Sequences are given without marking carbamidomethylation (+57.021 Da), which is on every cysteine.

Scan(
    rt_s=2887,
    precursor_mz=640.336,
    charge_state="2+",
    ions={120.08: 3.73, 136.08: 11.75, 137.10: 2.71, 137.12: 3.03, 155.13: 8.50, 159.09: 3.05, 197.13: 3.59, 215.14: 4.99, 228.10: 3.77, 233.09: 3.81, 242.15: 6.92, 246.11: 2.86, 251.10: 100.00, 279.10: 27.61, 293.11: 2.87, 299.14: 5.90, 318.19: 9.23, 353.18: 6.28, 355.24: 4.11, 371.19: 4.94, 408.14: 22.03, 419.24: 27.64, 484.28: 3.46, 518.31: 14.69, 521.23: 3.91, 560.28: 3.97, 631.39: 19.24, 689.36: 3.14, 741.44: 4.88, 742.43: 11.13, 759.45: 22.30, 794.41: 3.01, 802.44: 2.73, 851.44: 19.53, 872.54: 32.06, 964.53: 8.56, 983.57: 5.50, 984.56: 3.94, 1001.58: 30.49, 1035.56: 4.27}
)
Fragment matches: [(251.10, "a(2)"), (872.54, "y(7)"), (1001.58, "y(8)"), (419.24, "y(3)"), (279.10, "b(2)"), (759.45, "y(6)"), (408.14, "b(3)"), (631.39, "y(5)"), (518.31, "y(4)"), (136.08, "Imm-Y"), (742.43, "y(6)-NH3"), (318.19, "y(2)"), (155.13, "y(1)"), (242.15, "internal LQ"), (353.18, "internal ELQ-H2O"), (983.57, "y(8)-H2O"), (371.19, "internal ELQ"), (741.44, "y(6)-H2O"), (355.24, "internal LQL"), (984.56, "y(8)-NH3"), (521.23, "b(4)"), (484.28, "internal ELQL"), (137.12, "y(1)-H2O"), (293.11, "internal YE")]
Match: DYELQLVTYK[Label:13C(6)15N(2)] [99%]
Modifications: a heavy SILAC label on K10 | Molecular formula: C53[13C]6H90N10[15N]2O19 | Monoisotopic mass: 1278.6587 Da | Share of listed intensity explained: 83% | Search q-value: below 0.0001 | Protein match: Plectin (PLEC, Q15149) | Position in protein: 1418-1427 | Organism: Homo sapiens | Measured neutral mass: 1278.657 Da

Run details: Sample: Homo sapiens. Sample details: strain: PC-3; material: cells; extract: streptavidin pull-down of APEX-biotinylated proteins; silac mix: light empty-vector APEX control and heavy APEX-G3BP1. Proteolysis: trypsin. Note that the data were acquired on Orbitrap Fusion Lumos with HCD fragmentation.